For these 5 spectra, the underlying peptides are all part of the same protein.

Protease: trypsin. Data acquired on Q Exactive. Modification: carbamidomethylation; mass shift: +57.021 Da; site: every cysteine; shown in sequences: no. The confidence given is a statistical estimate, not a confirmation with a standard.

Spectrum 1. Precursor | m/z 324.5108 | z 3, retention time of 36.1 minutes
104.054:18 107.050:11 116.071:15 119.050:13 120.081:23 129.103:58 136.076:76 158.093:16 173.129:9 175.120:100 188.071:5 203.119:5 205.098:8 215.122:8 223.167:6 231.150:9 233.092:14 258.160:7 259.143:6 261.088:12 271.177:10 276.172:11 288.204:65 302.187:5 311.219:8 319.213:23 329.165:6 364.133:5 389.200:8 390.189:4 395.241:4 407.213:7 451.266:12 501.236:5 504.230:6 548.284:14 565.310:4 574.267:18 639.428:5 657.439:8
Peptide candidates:
  KFMNYLR (confidence 0.99)
Peak annotations:
- y1+, 175.120
- y2+, 288.204
- y3+, 451.266
- y4+, 565.310
- b2+, 276.172
- b3+, 407.213
- y1-NH3+, 158.093
- y2-NH3+, 271.177
- y4-NH3+, 548.284
- b2-H2O+, 258.160
- b2-NH3+, 259.143
- b3-H2O+, 389.200
- b3-NH3+, 390.189
- b4-NH3+, 504.230
- immonium M, 104.054
- immonium F, 120.081
- immonium Y, 136.076

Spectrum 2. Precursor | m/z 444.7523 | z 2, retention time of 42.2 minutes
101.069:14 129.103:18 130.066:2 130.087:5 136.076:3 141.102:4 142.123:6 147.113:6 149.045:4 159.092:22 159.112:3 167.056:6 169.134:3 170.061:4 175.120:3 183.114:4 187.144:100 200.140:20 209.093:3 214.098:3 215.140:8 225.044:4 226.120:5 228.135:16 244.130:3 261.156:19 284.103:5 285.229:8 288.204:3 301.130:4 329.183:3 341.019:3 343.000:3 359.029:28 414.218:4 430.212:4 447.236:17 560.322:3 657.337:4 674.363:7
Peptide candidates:
  TLNIWNK (confidence 0.99)
Peak annotations:
- y1+, 147.113
- y2+, 261.156
- y3+, 447.236
- y4+, 560.322
- y5+, 674.363
- b2+, 215.140
- b3+, 329.183
- y1-H2O+, 129.103
- y1-NH3+, 130.087
- y2-NH3+, 244.130
- y3-NH3+, 430.212
- y5-NH3+, 657.337
- a2+, 187.144
- internal LN-CO, 200.140
- internal LN, 228.135
- internal WN, 301.130
- immonium W, 159.092

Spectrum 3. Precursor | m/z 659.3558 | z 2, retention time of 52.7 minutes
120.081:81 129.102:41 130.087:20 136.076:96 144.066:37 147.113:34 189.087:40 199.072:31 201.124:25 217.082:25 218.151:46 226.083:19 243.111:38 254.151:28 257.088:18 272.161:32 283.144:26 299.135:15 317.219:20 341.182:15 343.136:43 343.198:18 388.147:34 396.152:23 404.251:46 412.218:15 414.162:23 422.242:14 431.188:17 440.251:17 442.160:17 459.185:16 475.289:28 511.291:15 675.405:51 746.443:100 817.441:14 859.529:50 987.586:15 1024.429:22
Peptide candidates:
  DTNGAIASLASVAK (confidence 0.99)
Peak annotations:
- y1+, 147.113
- y2+, 218.151
- y3+, 317.219
- y4+, 404.251
- y5+, 475.289
- y7+, 675.405
- y8+, 746.443
- y9+, 859.529
- y11+, 987.586
- b2+, 217.082
- b4+, 388.147
- b5+, 459.185
- y1-H2O+, 129.102
- y1-NH3+, 130.087
- y2-NH3+, 201.124
- b2-H2O+, 199.072
- b5-NH3+, 442.160
- a2+, 189.087
- a5+, 431.188
- internal NGA, 243.111
- internal IAS-H2O, 254.151
- internal IAS, 272.161
- internal AIAS, 343.198

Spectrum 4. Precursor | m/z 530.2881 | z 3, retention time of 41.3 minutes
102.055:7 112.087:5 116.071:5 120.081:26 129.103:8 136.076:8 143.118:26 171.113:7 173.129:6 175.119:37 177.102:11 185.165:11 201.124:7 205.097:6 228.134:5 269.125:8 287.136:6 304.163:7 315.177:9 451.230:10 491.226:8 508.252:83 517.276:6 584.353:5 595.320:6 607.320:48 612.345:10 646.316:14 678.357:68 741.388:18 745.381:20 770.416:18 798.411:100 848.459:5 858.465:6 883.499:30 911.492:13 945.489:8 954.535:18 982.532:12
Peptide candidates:
  VIRNEEGIAVGFER (confidence 0.99)
Peak annotations:
- y1+, 175.119
- y2+, 304.163
- y3+, 451.230
- y4+, 508.252
- y5+, 607.320
- y6+, 678.357
- y8+, 848.459
- b5+, 612.345
- b6+, 741.388
- b7+, 798.411
- b8+, 911.492
- b9+, 982.532
- y2-NH3+, 287.136
- y4-NH3+, 491.226
- b5-NH3+, 595.320
- a2+, 185.165
- a5+, 584.353
- a7+, 770.416
- a8+, 883.499
- a9+, 954.535
- internal GI-CO, 143.118
- internal GI, 171.113
- internal GF-CO, 177.102
- internal GF, 205.097
- internal AVG, 228.134
- immonium E, 102.055
- immonium R-NH3, 112.087
- immonium F, 120.081
Probably mixed in: LSIVEVQDR [z=2] - b2+ 201.124, y4+ 517.276, y5+ 646.316, y6+ 745.381, y7+ 858.465

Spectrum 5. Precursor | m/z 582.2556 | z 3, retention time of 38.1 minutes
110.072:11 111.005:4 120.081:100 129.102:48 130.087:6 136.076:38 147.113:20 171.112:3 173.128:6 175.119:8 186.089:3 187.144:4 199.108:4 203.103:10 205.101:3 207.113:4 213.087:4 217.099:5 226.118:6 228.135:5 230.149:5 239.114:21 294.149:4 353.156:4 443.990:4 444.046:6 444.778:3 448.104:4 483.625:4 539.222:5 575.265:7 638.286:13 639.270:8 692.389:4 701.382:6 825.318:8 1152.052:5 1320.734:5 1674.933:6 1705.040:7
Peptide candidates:
  THNEGVFSAYTDEM[Oxidation]K (confidence 0.99)
Peak annotations:
- y1+, 147.113
- y2+, 294.149
- y5+, 639.270
- b2+, 239.114
- b3+, 353.156
- b5+, 539.222
- b6+, 638.286
- y1-H2O+, 129.102
- y1-NH3+, 130.087
- y2-CH4SO+, 230.149
- y5-CH4SO+, 575.265
- immonium H, 110.072
- immonium F, 120.081
- immonium Y, 136.076

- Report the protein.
  Formate acetyltransferase (pflB, A0AAE6IX37, Treponema phagedenis).

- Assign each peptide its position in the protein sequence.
  TLNIWNK (47-53), THNEGVFSAYTDEMK (139-153), VIRNEEGIAVGFER (537-550), KFMNYLR (574-580), DTNGAIASLASVAK (631-644).

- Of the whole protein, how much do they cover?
  Coverage 8% (57/746 residues).